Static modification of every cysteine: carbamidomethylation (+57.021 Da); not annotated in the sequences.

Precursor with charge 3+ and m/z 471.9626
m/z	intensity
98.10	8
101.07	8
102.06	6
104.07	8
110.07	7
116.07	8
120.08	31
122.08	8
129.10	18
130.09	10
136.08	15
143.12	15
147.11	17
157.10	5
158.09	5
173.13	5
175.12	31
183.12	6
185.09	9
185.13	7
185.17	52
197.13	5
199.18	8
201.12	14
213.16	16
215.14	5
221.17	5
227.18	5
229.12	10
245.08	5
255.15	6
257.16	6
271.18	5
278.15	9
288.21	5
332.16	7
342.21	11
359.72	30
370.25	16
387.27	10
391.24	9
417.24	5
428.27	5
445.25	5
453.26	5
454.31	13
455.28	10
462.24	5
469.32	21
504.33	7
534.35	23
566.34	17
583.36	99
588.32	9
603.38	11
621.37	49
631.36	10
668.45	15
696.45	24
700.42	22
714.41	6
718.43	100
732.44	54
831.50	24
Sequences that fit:
1. K[Methyl]QVVNIPSFIVR, probability 85%
Modifications: methylation on K1; Formula: C66H112N18O16; Precursor mass error: +11.0 ppm; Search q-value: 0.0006; From protein: Small ribosomal subunit protein uS4 (RPS9, P46781); Precursor neutral mass: 1412.866 Da; Stretches of unproven order: K1-Q2, I10-V11
Assignments: 101.07 Imm-Q; 120.08 Imm-F; 157.10 PS-CO internal; 158.09 y1-NH3; 175.12 y1; 185.09 PS internal; 185.17 IV-CO internal; 213.16 IV internal; 257.16 y2-NH3; 271.18 b2; 332.16 PSF internal; 359.72 y6(2+); 370.25 b3; 387.27 y3; 469.32 b4; 534.35 y4; 566.34 b5-NH3; 583.36 b5; 621.37 y5; 668.45 a6; 696.45 b6; 700.42 y6-H2O; 718.43 y6; 831.50 y7

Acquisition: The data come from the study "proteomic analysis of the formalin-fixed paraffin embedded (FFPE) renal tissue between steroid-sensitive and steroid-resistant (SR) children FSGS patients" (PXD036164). The sample derives from Homo sapiens. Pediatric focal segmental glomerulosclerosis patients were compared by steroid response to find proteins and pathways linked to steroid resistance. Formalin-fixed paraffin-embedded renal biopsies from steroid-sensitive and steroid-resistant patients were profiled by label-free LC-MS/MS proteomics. Recorded for this sample: material: kidney biopsy, formalin-fixed paraffin-embedded; clinical group: focal segmental glomerulosclerosis (children). Enzyme used for proteolysis: trypsin. Data were collected with HCD fragmentation on Q Exactive HF.